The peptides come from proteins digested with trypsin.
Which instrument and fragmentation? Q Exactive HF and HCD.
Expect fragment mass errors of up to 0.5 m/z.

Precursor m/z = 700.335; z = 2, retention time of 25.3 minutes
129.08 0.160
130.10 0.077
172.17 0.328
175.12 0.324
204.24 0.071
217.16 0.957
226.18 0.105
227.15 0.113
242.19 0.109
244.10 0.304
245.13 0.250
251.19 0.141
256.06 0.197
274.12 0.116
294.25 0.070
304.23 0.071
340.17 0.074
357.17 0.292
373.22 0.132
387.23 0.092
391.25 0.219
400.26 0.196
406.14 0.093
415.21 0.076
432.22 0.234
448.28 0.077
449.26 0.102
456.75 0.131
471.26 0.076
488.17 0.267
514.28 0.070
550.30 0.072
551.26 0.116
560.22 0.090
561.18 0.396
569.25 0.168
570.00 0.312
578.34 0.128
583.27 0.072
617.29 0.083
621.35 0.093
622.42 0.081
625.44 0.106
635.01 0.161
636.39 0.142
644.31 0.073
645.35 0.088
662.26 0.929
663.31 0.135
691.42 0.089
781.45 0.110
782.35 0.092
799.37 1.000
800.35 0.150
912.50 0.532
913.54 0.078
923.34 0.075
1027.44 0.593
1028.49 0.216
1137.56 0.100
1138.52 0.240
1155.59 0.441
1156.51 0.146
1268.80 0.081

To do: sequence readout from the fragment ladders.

Precursor record: m/z 700.335 | charge 2+ | neutral mass 1398.655 Da.

y series from the C-terminal end, starting value H2O + H+ (19.018):
y1 175.12: +156.10 = R
y2 304.23: +129.11 = E
y3 432.22: +127.99 = K/Q
y4 561.18: +128.96 = E
y5 662.26: +101.08 = T
y6 799.37: +137.11 = H
y7 912.50: +113.13 = L/I
y8 1027.44: +114.94 = D
y9 1155.59: +128.15 = K/Q
From the last y ion to the intact peptide (MH+): 244.07 = a gap, perhaps D + E, or F + P, or L/I + M, or M(+15.99) + P

b-ion ladder, read starting at the N-terminus, from a single proton (1.007):
b2 245.13: +244.12 = a gap, perhaps D + E, or F + P, or L/I + M, or M(+15.99) + P
b3 373.22: +128.09 = K/Q
b4 488.17: +114.95 = D

Combined: [gap 244.12](K/Q)DLHTE(K/Q)ER. These steps give only the mass of each gap. L is written for L/I.

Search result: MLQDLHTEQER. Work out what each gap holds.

ML weighs 244.125, for the gap of 244.12.
The peptide's calculated mass is 1398.656 Da.

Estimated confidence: 99%
Peak labels: 799.37 = y6, 217.16 = a2, 662.26 = y5, 1027.44 = y8, 912.50 = y7, 1155.59 = y9, 561.18 = y4, 175.12 = y1, 488.17 = b4, 245.13 = b2, 1138.52 = y9-NH3, 432.22 = y3, 1028.49 = y8 13C, 400.26 = y6(2+), 635.01 = y10(2+), 800.35 = y6 13C, 1156.51 = y9 13C, 663.31 = y5 13C, 373.22 = b3, 456.75 = y7(2+), 578.34 = y9(2+), 227.15 = b2-H2O, 781.45 = y6-H2O, 1137.56 = y9-H2O, 691.42 = precursor-H2O(2+), 645.35 = y5-NH3, 913.54 = y7 13C, 415.21 = y3-NH3, 471.26 = b4-NH3, 644.31 = y5-H2O, 583.27 = b5-H2O, 304.23 = y2, 514.28 = y8(2+)